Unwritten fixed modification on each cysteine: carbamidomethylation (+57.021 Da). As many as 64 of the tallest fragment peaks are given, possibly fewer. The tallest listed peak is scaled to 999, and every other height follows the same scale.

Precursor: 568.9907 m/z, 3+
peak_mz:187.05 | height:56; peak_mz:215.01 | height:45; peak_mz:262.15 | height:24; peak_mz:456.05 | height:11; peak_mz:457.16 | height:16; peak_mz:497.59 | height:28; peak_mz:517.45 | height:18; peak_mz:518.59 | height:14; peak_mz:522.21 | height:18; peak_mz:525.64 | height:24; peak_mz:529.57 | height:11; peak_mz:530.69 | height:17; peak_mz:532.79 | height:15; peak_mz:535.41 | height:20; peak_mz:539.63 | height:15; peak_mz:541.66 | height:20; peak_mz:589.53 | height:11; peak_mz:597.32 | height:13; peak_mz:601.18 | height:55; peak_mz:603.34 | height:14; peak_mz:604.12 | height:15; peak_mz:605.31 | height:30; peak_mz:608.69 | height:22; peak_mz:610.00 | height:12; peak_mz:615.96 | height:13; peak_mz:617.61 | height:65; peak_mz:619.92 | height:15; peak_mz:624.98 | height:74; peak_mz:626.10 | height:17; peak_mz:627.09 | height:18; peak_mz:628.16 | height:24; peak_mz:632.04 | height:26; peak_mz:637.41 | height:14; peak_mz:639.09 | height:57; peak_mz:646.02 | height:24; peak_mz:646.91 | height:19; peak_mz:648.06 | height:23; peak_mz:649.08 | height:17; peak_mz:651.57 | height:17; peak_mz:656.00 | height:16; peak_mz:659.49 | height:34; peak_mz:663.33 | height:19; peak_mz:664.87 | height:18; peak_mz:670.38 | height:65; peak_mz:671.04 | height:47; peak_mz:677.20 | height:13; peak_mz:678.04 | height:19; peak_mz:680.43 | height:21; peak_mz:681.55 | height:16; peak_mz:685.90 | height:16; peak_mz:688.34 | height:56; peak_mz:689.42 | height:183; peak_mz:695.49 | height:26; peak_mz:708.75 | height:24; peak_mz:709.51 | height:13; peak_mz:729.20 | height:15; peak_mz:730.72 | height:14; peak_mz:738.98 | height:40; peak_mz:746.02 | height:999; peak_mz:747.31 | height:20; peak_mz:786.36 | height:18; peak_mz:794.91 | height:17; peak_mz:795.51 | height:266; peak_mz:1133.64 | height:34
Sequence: DVIEPQYKKYIVLP
Posterior probability: 90%
Chemical formula: C82H129N17O22
Calculated monoisotopic mass: 1703.9498 Da
Precursor mass error: +0.3 ppm
Share of listed intensity explained: 56%
Protein match: Cysteine synthase 1 (cys11, O59701)
Protein positions: 338-351
Organism: Schizosaccharomyces pombe
Order not fixed by the main ion series: D1-V2, I3-E4, P5-V12, L13-P14
Marked peaks:
ion	m/z
y_10++	624.98
y_12++	746.02
b_2	215.01
b_12++	738.98
a_2	187.05
y_11++ or b_11++	689.42
y_13++ or b_13++	795.51

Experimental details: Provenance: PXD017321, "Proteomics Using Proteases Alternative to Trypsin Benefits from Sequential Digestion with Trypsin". The specimen is from Schizosaccharomyces pombe OY26. Sample conditions: strain: oy26; material: whole cell lysate; extract: in-gel digest with AspN. Proteins were proteolysed with Asp-N. Instrument: LTQ Orbitrap Elite (fragmentation by CID). Low-resolution MS/MS; allow 0.5 m/z on fragment masses.